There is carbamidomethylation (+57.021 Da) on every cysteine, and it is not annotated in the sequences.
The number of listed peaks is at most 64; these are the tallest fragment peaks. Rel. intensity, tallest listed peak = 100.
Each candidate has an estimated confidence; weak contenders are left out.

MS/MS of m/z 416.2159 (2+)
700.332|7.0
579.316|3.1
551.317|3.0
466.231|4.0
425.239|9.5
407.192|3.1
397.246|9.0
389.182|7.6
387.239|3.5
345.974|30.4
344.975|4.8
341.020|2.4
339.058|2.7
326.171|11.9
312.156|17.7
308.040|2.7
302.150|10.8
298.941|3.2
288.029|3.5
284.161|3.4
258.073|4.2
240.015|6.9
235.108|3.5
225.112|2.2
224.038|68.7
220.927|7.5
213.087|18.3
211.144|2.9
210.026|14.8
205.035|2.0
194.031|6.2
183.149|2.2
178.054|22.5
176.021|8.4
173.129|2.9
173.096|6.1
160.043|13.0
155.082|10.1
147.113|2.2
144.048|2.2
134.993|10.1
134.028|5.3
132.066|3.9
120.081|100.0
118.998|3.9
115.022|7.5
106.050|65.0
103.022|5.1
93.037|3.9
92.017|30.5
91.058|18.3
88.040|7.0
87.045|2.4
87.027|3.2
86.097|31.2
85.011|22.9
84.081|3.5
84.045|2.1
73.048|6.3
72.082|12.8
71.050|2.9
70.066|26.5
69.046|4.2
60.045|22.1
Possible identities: {"IPDVPGFS": 0.95}
Chemical formula: C39H58N8O12
Calculated mass: 830.4174 Da
Order taken from the database: I1-P2, P5-G6
Fragment assignments: 60.05 immonium S, 70.07 immonium P, 72.08 immonium V, 86.10 immonium L/I, 88.04 y1-H2O, 106.05 y1, 120.08 immonium F, 183.15 a2, 211.14 b2, 235.11 y2-H2O, 302.15 int PGF, 312.16 int PDV, 326.17 b3, 389.18 y4-H2O, 397.25 a4, 407.19 y4, 425.24 b4, 466.23 int PDVPG, 551.32 a6, 579.32 b6, 700.33 y7-H2O

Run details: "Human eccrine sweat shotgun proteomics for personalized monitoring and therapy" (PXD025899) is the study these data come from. Taxonomy: Homo sapiens. The sample: material: eccrine sweat; clinical group: healthy. The peptides result from digestion with trypsin. Instrument used: Q Exactive Plus. Note that fragments of known charge are reported as if singly charged.